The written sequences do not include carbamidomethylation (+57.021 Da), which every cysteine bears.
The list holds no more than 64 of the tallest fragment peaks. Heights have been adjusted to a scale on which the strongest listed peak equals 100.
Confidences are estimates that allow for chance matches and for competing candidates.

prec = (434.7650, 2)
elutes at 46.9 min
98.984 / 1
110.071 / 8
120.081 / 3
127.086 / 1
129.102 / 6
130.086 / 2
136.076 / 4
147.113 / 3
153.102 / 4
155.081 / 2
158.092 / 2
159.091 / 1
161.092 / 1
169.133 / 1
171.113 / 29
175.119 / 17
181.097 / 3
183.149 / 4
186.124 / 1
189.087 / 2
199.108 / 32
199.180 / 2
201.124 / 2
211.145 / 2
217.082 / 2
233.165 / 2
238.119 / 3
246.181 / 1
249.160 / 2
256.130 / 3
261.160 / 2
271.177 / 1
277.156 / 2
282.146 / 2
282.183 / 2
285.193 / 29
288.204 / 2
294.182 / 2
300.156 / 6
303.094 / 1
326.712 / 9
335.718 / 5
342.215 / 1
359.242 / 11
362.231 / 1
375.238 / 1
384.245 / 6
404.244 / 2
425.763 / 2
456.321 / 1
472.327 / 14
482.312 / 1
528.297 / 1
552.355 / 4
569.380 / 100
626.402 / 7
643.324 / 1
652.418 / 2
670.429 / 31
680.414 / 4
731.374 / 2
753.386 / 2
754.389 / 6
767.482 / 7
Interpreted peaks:
* 158.09 = y1-NH3
* 171.11 = a2
* 175.12 = y1
* 181.10 = b2-H2O
* 183.15 = int. PL-CO
* 199.11 = b2
* 211.15 = int. PL
* 271.18 = y2-NH3
* 282.15 = b3-H2O
* 282.18 = int. PLA
* 285.19 = y5²⁺
* 288.20 = y2
* 300.16 = b3
* 326.71 = y6-H2O²⁺
* 335.72 = y6²⁺
* 342.22 = y3-NH3
* 359.24 = y3
* 375.24 = y7-H2O²⁺
* 384.25 = y7²⁺
* 425.76 = precursor-H2O²⁺
* 472.33 = y4
* 552.36 = y5-NH3
* 569.38 = y5
* 652.42 = y6-H2O
* 670.43 = y6
* 767.48 = y7
Call: TPTPLALR (confidence 0.99)
PTMs: none
Explained intensity: 77%
Bonds covered: 7 of 7
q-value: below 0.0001
From protein: Ankyrin-1 (ANK1, P16157)
Location: 1378-1385
Protein's organism: Homo sapiens
Stretches of unproven order: none

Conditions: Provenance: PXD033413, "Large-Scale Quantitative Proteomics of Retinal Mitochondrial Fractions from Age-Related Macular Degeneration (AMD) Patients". Sample origin: Homo sapiens. Conditions of this sample: material: retinal pigment epithelium, organelle-enriched fraction; clinical group: no AMD (Minnesota Grading System stage 1). Digestion: trypsin. Instrument for these spectra: Orbitrap Fusion Lumos.